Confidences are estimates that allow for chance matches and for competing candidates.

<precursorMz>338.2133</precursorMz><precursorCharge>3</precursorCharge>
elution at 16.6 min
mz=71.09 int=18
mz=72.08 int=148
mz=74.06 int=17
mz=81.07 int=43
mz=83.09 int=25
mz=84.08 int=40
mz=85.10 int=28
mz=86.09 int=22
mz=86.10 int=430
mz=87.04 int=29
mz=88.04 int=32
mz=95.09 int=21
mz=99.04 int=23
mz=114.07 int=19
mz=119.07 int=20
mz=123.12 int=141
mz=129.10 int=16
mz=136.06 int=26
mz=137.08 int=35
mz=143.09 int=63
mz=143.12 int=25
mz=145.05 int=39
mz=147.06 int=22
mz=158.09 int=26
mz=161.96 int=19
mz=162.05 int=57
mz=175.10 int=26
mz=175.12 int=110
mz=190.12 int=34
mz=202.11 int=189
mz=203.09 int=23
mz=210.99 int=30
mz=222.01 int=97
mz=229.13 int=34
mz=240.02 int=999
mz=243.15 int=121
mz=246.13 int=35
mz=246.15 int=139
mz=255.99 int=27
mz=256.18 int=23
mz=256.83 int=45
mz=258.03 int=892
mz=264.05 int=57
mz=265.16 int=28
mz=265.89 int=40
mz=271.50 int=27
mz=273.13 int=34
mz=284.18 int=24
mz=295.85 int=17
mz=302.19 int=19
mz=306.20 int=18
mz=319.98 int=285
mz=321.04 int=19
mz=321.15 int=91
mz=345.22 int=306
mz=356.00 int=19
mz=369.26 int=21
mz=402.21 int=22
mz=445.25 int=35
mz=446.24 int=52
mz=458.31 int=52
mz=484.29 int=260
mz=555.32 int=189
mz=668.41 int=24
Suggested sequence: RVLDALVAR (0.99)
Chemical formula: C44H81N15O12
Explained intensity: 31%
Cleavages seen: 7 of 8
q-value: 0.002
Source protein: Trafficking protein particle complex subunit 5 (TRAPPC5, Q8IUR0)
Position in protein: 64-72
Species: Homo sapiens
Order not shown by the fragments: R1-V2
What each peak is: 175.12: y1 | 246.15: y2 | 345.22: y3 | 458.31: y4 | 256.18: b2 | 369.26: b3 | 484.29: b4 | 555.32: b5 | 668.41: b6 | 158.09: y1-NH3 | 229.13: y2-NH3 | 72.08: imm. V | 86.10: imm. L/I | 88.04: imm. D

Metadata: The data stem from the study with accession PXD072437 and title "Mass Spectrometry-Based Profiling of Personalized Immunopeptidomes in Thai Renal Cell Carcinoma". Organism of origin: Homo sapiens. Sample details: material: kidney tumour tissue; clinical group: renal cell carcinoma; extract: HLA class I immunopeptides (W6/32 immunoprecipitation); fraction: 2. Data were acquired on peptides that had not been treated with a protease. What were the spectra measured on? Q Exactive HF.